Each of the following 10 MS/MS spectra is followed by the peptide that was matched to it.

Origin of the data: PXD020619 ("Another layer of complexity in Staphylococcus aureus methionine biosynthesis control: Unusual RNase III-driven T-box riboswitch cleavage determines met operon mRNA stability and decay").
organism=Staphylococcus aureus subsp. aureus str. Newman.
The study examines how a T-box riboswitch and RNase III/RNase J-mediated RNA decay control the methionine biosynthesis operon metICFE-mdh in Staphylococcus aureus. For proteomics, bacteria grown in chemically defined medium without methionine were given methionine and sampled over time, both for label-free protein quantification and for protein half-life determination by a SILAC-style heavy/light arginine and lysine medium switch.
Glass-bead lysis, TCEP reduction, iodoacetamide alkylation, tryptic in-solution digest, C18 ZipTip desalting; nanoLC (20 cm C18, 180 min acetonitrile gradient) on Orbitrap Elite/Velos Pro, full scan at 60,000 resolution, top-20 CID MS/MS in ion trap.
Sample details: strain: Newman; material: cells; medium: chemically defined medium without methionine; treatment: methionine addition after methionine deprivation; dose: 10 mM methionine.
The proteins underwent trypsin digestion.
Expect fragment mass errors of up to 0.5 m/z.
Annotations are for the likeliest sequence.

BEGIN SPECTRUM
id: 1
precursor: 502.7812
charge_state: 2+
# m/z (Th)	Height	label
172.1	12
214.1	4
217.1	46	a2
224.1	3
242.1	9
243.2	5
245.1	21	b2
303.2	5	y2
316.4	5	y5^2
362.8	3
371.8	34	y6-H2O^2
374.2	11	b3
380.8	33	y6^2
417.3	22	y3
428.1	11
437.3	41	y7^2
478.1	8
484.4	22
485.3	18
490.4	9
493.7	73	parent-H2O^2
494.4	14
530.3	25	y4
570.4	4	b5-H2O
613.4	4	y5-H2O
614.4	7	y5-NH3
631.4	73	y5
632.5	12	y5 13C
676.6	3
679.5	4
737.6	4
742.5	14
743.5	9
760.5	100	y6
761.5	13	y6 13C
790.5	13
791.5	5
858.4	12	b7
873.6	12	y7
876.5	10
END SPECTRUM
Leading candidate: MLETLNRK (0.99)
Modifications: none

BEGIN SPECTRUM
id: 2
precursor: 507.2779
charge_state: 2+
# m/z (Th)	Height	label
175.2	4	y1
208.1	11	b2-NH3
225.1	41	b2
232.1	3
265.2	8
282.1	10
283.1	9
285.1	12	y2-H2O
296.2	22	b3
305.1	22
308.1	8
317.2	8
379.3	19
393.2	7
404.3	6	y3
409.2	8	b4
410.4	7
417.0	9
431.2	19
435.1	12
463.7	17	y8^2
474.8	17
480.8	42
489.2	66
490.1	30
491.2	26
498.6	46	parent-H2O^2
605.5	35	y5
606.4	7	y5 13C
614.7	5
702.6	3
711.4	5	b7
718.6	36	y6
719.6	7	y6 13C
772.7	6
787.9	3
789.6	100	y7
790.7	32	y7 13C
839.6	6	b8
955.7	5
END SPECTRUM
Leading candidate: SHALNSTKR (0.99)
Modifications: none

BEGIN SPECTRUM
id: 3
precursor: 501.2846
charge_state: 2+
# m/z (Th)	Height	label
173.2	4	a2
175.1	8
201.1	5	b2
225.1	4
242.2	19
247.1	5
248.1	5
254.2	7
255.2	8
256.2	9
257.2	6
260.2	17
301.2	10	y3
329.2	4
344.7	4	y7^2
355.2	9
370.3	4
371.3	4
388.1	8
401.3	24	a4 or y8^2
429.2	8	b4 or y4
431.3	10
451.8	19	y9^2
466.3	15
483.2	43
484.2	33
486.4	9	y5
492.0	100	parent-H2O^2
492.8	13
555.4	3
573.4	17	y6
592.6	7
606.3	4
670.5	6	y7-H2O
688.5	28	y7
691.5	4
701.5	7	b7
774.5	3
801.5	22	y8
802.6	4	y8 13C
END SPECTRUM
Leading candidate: VTIDSGKPGK (0.99)
Modifications: none

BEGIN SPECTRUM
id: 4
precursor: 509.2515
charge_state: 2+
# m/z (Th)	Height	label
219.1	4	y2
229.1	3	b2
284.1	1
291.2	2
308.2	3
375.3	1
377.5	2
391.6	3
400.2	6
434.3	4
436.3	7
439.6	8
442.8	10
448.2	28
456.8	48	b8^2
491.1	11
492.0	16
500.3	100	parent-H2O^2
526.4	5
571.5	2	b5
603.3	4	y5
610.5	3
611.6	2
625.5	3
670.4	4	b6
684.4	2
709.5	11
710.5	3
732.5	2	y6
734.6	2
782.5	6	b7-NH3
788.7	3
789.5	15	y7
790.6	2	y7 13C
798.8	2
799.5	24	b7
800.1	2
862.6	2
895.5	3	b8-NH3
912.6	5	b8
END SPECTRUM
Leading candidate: NNGERVEIS (0.99)
Modifications: none

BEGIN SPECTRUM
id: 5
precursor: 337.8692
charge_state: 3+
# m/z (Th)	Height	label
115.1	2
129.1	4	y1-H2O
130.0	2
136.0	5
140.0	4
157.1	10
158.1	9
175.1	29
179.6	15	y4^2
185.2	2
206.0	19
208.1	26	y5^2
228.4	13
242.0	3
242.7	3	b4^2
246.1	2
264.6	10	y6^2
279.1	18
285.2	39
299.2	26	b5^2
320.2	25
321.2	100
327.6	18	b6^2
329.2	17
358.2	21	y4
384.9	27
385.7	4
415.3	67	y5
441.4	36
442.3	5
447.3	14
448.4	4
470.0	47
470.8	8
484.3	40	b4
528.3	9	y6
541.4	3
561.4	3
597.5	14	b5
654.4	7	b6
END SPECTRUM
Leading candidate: IRDVIGPGGK (0.99)
Modifications: none

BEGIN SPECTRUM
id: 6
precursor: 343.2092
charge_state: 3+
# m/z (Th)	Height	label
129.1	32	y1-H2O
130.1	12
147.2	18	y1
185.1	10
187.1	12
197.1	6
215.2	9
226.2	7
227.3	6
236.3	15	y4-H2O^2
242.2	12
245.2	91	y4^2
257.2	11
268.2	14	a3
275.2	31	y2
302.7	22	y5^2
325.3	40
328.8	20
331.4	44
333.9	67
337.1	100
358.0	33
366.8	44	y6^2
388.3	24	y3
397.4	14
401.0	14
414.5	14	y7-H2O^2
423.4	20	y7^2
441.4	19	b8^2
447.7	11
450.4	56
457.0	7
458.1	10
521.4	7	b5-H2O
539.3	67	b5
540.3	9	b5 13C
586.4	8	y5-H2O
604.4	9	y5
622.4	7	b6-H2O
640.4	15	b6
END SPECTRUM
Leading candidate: [Gln->pyro-Glu]-QAIKDTIKK (0.99)
Modifications: cyclisation to pyroglutamate on the N-terminus

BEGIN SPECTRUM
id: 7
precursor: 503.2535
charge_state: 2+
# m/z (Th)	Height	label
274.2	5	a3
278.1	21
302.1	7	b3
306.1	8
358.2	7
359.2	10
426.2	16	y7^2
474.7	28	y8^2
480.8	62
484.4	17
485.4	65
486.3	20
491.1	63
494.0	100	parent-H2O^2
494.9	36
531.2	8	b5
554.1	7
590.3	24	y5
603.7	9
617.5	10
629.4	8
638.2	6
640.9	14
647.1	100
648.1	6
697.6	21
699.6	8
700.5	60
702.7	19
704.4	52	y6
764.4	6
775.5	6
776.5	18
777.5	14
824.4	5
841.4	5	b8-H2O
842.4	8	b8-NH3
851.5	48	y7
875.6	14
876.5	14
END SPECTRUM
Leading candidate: GPFNDNTIK (0.99)
Modifications: none

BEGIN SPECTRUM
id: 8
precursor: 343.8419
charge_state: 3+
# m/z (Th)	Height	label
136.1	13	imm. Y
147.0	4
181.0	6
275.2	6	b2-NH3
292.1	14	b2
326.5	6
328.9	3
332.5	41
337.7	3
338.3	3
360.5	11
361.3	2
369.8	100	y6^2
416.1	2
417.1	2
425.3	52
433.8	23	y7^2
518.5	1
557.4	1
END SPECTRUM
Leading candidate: YQGYTNKR (0.99)
Modifications: none

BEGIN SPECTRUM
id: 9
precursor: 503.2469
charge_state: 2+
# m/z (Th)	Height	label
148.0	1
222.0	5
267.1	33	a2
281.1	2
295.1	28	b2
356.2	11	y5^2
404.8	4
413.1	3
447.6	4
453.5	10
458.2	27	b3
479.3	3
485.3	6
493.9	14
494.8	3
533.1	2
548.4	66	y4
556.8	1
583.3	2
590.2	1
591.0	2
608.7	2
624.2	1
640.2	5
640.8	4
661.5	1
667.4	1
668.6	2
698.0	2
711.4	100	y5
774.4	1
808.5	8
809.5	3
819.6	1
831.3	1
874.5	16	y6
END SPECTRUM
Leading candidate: MYYPYLR (0.98)
Modifications: none

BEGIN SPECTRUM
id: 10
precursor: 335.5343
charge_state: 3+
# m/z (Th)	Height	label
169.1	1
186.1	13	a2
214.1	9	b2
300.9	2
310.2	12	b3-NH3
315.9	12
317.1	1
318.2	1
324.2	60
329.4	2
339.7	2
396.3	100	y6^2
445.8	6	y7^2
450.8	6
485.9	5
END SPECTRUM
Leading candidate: NVLLDRFK (0.90)
Modifications: none